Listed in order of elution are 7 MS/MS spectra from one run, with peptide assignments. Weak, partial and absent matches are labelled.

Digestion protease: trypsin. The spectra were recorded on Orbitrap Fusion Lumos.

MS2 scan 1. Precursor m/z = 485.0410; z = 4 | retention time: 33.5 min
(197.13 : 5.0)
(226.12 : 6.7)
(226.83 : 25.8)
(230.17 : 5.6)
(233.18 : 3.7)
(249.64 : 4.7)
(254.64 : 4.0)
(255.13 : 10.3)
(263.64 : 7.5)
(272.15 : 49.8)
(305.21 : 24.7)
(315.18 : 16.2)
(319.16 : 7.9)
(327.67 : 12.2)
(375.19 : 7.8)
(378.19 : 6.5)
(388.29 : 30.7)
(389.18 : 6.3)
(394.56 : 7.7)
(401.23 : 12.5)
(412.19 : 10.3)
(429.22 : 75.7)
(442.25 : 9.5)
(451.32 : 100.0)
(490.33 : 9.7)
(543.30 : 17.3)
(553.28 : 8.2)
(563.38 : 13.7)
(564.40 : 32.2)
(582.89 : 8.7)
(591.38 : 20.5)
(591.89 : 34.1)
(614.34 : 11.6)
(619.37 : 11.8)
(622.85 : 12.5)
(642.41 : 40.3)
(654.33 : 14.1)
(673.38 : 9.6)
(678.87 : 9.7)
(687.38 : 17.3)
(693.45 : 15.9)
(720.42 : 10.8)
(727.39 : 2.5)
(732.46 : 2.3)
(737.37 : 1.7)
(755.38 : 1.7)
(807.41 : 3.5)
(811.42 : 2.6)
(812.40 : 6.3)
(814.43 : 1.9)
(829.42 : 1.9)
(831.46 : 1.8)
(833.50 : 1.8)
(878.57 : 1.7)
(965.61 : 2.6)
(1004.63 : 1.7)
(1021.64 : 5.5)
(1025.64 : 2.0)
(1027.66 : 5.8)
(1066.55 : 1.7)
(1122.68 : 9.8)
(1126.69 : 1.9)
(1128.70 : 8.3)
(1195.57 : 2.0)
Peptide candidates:
  TGRNPQTGK[+304.2071]EIK[+304.2071] - 99%
Precursor error: -0.1 ppm
Observed mass: 1936.135 Da
Assignments:
PQ internal: 226.12
b5-H2O++: 254.64
b5-NH3++: 255.13
b5++: 263.64
intact tag: 305.21
b3: 315.18
b6-NH3++: 319.16
b6++: 327.67
b7++: 378.19
a4: 401.23
b4-NH3: 412.19
b4: 429.22
y1: 451.32
GK[+304.2071] internal: 490.33
y4++: 563.38
y2: 564.40
y5-H2O++: 582.89
TGK[+304.2071] internal: 591.38
y5++: 591.89
b9-NH3++: 614.34
GK[+304.2071]E internal: 619.37
b9++: 622.85
y6++: 642.41
b6: 654.33
b10-NH3++: 678.87
b10++: 687.38
y3: 693.45
TGK[+304.2071]E internal: 720.42
a7: 727.39
GK[+304.2071]EI internal: 732.46
b7-H2O: 737.37
b7: 755.38
b8: 812.40

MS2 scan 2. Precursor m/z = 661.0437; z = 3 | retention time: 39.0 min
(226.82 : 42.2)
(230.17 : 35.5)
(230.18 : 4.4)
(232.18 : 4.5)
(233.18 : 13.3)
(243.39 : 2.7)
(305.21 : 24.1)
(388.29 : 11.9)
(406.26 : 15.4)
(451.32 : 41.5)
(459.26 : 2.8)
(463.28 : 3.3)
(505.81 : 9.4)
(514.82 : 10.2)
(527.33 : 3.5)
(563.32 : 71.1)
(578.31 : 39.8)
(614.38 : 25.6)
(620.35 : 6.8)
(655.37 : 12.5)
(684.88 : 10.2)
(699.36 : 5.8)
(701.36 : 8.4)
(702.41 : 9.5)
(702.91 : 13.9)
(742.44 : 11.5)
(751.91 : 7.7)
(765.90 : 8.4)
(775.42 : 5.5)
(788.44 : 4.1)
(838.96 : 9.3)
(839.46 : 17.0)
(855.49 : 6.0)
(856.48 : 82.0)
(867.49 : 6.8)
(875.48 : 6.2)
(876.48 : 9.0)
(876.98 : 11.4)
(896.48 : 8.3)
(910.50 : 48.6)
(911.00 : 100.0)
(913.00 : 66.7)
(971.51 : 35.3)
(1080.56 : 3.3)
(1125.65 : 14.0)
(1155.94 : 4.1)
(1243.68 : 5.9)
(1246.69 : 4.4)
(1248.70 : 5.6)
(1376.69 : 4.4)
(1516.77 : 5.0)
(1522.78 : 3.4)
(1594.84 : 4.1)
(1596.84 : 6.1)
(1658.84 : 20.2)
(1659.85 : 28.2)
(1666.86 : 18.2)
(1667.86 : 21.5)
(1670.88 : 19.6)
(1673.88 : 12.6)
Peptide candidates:
  [+304.2071]-TGDK[+304.2071]N[+0.9840]NQYK[+304.2071] - 99%
Precursor error: -0.3 ppm
Observed mass: 1980.109 Da
Assignments:
intact tag: 305.21
b1: 406.26
y1: 451.32
b2: 463.28
b4++: 505.81
b5++: 563.32
b3: 578.31
y2: 614.38
b6++: 620.35
parent-NH3+++: 655.37
y6++: 702.41
y6++ isotope: 702.91
y3: 742.44
b8++: 765.90
y8++: 788.44
y4-NH3: 839.46
y4: 856.48
y5: 971.51
b5: 1125.65

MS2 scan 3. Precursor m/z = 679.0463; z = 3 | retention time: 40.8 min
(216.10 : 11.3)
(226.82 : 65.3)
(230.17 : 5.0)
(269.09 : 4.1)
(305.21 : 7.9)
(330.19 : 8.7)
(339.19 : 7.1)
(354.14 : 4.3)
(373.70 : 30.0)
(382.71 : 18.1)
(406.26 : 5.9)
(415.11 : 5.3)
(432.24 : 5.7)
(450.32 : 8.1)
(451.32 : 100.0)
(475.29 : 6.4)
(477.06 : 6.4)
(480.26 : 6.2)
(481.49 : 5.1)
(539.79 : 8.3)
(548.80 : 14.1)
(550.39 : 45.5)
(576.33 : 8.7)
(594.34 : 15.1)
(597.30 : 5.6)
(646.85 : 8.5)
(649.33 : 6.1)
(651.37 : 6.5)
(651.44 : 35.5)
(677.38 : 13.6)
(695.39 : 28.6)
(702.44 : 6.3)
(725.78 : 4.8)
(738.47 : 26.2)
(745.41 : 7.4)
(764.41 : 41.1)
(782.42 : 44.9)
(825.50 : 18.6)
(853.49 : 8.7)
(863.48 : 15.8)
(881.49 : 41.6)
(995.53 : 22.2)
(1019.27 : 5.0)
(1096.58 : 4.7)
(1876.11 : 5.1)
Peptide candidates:
  [+304.2071]-TSTTSVNTNSSTVK[+304.2071] - 99%
Precursor error: +4.0 ppm
Protein: Uncharacterized protein (Bd3000, Q6MIZ4)
Observed mass: 2034.117 Da
Assignments:
NT internal: 216.10
intact tag: 305.21
b1: 406.26
y1: 451.32
b2-H2O: 475.29
y2: 550.39
b3-H2O: 576.33
b3: 594.34
y3: 651.44
b4-H2O: 677.38
b4: 695.39
y4: 738.47
b5-H2O: 764.41
b5: 782.42
y5: 825.50
a6: 853.49
b6-H2O: 863.48
b6: 881.49
b7: 995.53
b8: 1096.58

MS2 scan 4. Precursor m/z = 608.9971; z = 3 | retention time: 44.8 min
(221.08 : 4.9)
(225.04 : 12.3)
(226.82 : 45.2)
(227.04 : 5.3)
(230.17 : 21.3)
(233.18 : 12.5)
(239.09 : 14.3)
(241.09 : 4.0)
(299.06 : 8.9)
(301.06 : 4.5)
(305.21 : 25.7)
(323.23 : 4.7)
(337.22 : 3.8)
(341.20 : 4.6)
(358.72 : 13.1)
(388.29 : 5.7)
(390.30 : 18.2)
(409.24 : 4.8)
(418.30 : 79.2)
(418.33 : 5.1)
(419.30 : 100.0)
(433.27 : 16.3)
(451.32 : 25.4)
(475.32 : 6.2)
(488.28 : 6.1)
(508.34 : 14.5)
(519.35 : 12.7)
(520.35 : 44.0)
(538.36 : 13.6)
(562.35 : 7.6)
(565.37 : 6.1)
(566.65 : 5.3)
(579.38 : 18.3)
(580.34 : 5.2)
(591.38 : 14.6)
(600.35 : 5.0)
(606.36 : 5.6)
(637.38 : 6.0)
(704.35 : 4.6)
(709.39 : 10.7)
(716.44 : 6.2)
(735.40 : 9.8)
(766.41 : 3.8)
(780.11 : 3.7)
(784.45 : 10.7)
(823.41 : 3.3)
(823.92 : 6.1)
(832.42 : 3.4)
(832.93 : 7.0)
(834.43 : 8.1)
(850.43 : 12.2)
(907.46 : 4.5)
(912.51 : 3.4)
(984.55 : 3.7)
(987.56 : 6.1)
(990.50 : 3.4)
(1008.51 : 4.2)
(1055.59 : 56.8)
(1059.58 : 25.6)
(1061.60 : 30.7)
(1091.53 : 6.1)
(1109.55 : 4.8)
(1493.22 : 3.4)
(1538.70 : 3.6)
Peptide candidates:
  [+304.2071]-IGMEN[+0.9840]GTTHQK[+304.2071] - 99%
Precursor error: -0.1 ppm
Observed mass: 1823.969 Da
Assignments:
intact tag: 305.21
y3++: 358.72
a1: 390.30
y4++: 409.24
b1: 418.30
y1: 451.32
b2: 475.32
y6++: 488.28
y2-NH3: 562.35
y2: 579.38
b3: 606.36
y10++: 704.35
y3: 716.44
b4: 735.40
b5-H2O: 832.42
b5: 850.43
b6: 907.46
b7: 1008.51
b8-H2O: 1091.53
b8: 1109.55

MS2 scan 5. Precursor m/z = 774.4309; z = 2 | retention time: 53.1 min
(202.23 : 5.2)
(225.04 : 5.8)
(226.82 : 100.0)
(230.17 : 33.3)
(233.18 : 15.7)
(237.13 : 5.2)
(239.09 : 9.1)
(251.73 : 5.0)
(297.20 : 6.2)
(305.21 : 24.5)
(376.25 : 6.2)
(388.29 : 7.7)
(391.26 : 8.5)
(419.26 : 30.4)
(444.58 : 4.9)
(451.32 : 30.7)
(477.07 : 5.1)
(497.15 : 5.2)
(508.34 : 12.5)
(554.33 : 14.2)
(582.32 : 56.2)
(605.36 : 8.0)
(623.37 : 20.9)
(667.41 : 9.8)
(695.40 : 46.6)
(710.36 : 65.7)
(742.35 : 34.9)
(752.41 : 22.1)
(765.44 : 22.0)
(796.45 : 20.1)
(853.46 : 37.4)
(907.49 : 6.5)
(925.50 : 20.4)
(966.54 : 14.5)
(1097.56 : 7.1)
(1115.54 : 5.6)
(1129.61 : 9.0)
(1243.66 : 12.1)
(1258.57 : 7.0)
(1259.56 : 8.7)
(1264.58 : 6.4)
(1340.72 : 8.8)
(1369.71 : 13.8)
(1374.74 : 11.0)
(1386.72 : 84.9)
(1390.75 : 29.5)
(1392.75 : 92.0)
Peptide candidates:
  [+304.2071]-NYITES[+27.9949]GK[+304.2071] - 90%
Precursor error: -1.0 ppm
Observed mass: 1546.847 Da
Assignments:
intact tag: 305.21
a1: 391.26
b1: 419.26
y1: 451.32
y2: 508.34
a2: 554.33
b2: 582.32
y3-H2O: 605.36
y3: 623.37
a3: 667.41
b3: 695.40
y4: 752.41
b4: 796.45
y5: 853.46
b5-H2O: 907.49
b5: 925.50
y6: 966.54
b7: 1097.56
y7: 1129.61

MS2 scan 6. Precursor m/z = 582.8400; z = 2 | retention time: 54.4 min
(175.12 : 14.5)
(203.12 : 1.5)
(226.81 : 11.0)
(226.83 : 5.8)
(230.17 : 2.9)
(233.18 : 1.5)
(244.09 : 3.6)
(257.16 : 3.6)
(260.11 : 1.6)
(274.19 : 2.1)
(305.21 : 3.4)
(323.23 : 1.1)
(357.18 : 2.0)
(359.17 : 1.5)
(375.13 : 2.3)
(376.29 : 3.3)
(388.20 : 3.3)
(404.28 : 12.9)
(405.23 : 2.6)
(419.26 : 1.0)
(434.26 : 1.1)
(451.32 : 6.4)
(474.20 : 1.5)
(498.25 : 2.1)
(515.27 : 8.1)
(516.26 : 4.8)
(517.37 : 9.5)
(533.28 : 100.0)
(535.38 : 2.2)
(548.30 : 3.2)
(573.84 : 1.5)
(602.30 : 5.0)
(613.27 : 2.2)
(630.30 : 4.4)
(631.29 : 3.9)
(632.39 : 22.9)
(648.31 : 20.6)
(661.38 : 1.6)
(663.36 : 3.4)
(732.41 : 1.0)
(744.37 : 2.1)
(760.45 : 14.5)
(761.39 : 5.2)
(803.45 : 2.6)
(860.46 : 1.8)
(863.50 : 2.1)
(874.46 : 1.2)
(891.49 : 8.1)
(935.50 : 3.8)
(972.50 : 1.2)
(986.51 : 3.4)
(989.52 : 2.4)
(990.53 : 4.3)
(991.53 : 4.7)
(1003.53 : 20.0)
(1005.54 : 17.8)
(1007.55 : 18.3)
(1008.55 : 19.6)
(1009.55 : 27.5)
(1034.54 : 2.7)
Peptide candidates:
  [+304.2071]-VLN[+0.9840]QMVR - 99%
Precursor error: -0.2 ppm
Protein: Large ribosomal subunit protein bL28 (rpmB, A0A1Z3NAV2)
Observed mass: 1163.665 Da
Assignments:
y1: 175.12
N[+0.9840]Q internal: 244.09
y2-NH3: 257.16
QM internal: 260.11
y2: 274.19
intact tag: 305.21
LN[+0.9840]Q internal: 357.18
QMV internal: 359.17
N[+0.9840]QM internal: 375.13
a1: 376.29
y3-NH3: 388.20
b1: 404.28
y3: 405.23
N[+0.9840]QMV internal: 474.20
y4-H2O: 515.27
y4-NH3: 516.26
b2: 517.37
y4: 533.28
parent-H2O++: 573.84
y5-NH3: 631.29
b3: 632.39
y5: 648.31
y6-NH3: 744.37
b4: 760.45
y6: 761.39
a5: 863.50
b5-NH3: 874.46
b5: 891.49

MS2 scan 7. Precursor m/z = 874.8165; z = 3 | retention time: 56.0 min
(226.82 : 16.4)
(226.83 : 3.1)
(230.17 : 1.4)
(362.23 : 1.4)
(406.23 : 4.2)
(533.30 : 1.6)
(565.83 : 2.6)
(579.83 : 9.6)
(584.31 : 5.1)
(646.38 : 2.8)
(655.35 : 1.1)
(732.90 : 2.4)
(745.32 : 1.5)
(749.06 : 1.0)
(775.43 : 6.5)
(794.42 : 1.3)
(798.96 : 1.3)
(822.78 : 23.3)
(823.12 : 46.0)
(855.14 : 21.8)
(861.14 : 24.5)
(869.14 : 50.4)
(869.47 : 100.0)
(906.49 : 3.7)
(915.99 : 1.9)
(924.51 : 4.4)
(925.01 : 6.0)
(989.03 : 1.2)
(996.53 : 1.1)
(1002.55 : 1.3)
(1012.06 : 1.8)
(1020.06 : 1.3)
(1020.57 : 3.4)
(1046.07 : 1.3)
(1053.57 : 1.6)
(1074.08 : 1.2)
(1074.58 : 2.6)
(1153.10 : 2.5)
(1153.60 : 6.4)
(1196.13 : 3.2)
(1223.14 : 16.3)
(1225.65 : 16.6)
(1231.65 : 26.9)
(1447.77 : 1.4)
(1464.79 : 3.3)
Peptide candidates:
  [+304.2071]-GNGIELGGRPINISEARPQAP[+15.9949]R - 20%
  [+304.2071]-GNGIELGGRPINISEARP[+15.9949]QAPR - 20%
Observed mass: 2621.428 Da
Assignments for the first candidate:
b1: 362.23
y7++: 406.23
b3: 533.30
b9++: 579.83
y5: 584.31
b4: 646.38
y13++: 732.90
b5: 775.43
y7-NH3: 794.42
parent-NH3+++: 869.14
parent-NH3+++ isotope: 869.47
b15++: 906.49
y17-NH3++: 915.99
y17++: 924.51
y17++ isotope: 925.01
y18++: 989.03
b8: 1002.55
b17++: 1020.06
y20++: 1074.08
y20++ isotope: 1074.58
y13-NH3: 1447.77
y13: 1464.79